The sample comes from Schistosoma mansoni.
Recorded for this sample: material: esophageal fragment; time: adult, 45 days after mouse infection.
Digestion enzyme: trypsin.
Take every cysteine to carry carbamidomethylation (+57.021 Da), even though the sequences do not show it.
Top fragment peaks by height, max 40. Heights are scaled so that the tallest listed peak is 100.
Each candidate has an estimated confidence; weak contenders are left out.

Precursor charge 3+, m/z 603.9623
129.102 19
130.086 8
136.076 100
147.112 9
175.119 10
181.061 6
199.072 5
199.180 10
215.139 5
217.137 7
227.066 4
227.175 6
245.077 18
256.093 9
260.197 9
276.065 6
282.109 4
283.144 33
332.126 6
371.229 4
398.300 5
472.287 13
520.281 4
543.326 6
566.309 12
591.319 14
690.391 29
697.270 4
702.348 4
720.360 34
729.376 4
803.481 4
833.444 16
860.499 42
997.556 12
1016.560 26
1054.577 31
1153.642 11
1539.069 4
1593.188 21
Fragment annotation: y1 = 175.119, y4 = 472.287, y5 = 543.326, y6 = 690.391, y7 = 803.481, y8 = 860.499, y9 = 997.556, y10 = 1054.577, y11 = 1153.642, a2 = 283.144, int(DC) = 276.065, imm Y = 136.076
Interpretation: YFDCAVGHGIFAPISR [almost certain, 99%]
Error: -1.0 ppm | Bonds covered: 9 of 15 | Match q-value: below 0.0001 | Order not shown by the fragments: Y1-A5, P13-S15
Further peaks fit a co-eluting peptide: EDMIEAMELK/2 at m/z 604.78, with y1 = 147.112, b2 = 245.077, y2 = 260.197, y4 = 520.281, y5 = 591.319, y6 = 720.360, y7 = 833.444